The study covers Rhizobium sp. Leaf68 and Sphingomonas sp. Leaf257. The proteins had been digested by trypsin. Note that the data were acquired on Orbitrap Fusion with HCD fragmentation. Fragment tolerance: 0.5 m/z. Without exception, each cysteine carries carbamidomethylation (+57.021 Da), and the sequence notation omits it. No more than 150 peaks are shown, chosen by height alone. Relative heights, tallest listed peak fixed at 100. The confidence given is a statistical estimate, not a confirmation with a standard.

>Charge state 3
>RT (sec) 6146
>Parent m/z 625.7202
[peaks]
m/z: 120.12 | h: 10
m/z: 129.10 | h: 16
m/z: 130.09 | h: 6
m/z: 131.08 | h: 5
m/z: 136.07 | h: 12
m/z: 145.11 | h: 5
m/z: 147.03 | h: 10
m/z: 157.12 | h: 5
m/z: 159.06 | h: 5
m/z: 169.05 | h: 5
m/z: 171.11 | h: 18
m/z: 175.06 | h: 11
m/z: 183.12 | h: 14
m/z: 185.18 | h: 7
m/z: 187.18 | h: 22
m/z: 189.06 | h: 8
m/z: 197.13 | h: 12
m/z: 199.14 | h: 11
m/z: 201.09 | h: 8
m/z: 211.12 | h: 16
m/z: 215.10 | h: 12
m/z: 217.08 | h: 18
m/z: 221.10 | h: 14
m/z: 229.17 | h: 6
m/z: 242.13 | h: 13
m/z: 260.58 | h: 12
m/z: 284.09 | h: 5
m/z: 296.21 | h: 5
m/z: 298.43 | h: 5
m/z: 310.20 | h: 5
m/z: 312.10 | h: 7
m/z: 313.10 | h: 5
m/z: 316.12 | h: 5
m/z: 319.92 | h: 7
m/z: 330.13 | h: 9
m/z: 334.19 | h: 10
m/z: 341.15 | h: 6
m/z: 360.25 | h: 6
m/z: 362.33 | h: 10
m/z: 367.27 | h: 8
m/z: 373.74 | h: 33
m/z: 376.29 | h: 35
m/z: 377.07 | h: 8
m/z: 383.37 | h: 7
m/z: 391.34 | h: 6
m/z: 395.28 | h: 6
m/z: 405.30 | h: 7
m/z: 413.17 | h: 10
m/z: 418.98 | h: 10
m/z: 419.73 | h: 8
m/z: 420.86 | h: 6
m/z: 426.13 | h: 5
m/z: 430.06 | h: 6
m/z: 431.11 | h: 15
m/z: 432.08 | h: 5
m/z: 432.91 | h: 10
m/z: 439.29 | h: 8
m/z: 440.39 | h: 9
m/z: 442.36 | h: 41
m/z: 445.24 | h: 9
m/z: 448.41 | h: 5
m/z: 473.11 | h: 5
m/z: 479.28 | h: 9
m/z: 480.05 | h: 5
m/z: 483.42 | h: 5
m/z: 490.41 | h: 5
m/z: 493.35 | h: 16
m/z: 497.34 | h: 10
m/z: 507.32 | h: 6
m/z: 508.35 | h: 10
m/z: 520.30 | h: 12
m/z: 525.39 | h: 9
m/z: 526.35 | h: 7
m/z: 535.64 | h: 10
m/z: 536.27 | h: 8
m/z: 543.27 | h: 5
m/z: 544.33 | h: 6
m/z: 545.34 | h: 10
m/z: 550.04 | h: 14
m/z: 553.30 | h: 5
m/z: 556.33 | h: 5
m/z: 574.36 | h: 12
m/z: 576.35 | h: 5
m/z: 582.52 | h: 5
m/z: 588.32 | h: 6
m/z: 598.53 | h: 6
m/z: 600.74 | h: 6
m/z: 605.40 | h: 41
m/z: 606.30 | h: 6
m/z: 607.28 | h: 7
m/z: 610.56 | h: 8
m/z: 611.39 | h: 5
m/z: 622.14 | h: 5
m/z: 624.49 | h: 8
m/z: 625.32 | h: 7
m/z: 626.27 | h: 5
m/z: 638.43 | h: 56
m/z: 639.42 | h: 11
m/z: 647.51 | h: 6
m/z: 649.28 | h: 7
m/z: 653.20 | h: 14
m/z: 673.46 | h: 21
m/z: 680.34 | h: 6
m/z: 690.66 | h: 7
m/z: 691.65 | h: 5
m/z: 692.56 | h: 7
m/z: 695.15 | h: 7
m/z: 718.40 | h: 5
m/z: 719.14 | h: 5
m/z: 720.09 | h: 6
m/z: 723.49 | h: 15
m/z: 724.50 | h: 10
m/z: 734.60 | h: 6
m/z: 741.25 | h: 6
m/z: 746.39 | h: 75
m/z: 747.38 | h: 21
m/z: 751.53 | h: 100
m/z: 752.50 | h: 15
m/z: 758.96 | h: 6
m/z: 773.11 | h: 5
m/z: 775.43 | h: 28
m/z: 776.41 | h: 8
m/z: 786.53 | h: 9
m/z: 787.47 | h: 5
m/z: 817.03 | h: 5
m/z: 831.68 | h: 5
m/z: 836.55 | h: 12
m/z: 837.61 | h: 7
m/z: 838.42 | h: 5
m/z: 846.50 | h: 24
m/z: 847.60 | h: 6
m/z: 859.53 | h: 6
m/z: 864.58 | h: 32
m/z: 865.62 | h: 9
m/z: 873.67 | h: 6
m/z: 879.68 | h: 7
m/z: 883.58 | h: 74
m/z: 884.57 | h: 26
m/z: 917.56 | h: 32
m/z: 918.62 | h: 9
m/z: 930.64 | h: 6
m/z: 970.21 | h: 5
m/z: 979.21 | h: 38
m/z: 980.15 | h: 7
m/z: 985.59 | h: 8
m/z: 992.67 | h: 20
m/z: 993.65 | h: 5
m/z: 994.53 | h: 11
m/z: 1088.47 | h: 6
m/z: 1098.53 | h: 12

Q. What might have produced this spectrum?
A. ARLPSLLLQPLVENAIK (confidence 99%)

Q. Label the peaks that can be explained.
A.
129.10: y_1-H2O
147.03: y_1
171.11: b_3(2+)
211.12: b_2-NH3
376.29: b_7(2+)
432.91: b_8(2+)
442.36: y_8(2+)
445.24: y_4
507.32: b_5-H2O
508.35: b_5-NH3
525.39: b_5
545.34: b_10(2+)
556.33: y_5-H2O
574.36: y_5
638.43: b_6
639.42: b_6 iso1
673.46: y_6
723.49: a_7
751.53: b_7
752.50: b_7 iso1
786.53: y_7
787.47: y_7 iso1
864.58: b_8
865.62: b_8 iso1
883.58: y_8
884.57: y_8 iso1
992.67: b_9

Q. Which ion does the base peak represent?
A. The peak at m/z 751.53 is assigned to b_7, which represents the first 7 residues (ARLPSLL), charge 1+.